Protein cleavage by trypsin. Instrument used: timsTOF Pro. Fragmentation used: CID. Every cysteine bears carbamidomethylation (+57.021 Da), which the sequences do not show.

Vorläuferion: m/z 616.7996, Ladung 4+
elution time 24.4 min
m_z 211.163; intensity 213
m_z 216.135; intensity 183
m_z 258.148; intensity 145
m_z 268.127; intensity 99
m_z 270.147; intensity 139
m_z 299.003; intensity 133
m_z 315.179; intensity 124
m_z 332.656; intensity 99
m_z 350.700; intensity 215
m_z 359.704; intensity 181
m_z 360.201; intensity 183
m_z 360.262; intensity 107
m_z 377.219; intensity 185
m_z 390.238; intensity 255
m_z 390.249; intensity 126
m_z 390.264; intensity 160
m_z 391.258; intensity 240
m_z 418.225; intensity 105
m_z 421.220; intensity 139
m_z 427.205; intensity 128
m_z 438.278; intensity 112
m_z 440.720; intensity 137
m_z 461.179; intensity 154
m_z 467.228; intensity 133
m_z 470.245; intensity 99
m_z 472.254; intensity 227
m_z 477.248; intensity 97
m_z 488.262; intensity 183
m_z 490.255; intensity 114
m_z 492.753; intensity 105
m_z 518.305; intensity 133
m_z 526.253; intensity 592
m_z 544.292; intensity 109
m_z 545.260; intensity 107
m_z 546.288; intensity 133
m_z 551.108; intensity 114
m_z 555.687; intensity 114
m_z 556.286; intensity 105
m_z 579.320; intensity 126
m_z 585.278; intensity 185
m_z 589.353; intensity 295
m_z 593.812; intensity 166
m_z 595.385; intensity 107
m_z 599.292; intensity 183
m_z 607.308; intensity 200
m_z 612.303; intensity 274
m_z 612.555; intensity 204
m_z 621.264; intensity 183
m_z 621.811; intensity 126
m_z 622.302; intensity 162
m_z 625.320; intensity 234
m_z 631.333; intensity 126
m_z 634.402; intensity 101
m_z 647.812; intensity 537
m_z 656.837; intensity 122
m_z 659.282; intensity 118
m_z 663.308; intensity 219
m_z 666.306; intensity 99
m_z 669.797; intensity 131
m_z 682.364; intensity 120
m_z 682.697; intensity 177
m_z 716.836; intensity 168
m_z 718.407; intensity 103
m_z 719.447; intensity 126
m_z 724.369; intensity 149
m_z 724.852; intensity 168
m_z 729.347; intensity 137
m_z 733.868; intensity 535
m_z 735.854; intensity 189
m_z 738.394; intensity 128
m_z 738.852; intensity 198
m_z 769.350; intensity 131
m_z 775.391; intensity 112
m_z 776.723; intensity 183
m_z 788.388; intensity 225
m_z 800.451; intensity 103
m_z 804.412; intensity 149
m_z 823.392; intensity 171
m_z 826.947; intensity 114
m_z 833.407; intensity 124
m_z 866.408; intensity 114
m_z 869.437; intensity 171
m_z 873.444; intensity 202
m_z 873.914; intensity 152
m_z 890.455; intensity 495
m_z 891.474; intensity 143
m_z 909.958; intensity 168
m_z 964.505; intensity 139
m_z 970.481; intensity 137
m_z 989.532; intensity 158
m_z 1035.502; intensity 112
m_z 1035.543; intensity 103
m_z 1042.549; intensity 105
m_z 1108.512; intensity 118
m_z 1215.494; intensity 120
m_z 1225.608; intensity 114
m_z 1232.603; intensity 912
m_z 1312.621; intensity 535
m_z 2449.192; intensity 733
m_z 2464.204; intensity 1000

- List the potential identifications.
  HTGVMVGMGQKDAYVGDEAQSKR
Chance of being right: 99%

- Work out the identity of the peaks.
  [(390.249, "y3"), (518.305, "y4"), (589.353, "y5"), (359.704, "y6^2+"), (833.407, "y7"), (890.455, "y8"), (612.303, "y11^2+"), (733.868, "y13^2+"), (1035.502, "y19^2+"), (526.253, "b5"), (625.320, "b6"), (1312.621, "b13"), (873.914, "b17^2+"), (350.700, "y6-H2O^2+"), (724.852, "y13-H2O^2+"), (607.308, "b6-H2O"), (647.812, "b13-H2O^2+"), (729.347, "b14-H2O^2+"), (612.555, "precursor-NH3^4+"), (1232.603, "precursor^2+"), (2464.204, "precursor"), (258.148, "internal-TGV")]

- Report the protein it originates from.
  Actin-7 (ACT7, P53492), residues 42 to 64 (not unique: other genes encoding it, 9).

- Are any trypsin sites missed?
  Yes, 2; the enzyme did not cut after K11 and K22.

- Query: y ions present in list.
  y3, y4, y5, y6, y7, y8, y11, y13 and y19.

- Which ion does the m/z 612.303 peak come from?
  The peak at m/z 612.303 is the ion y11^2+, which here means the last 11 residues (AYVGDEAQSKR), charge 2+.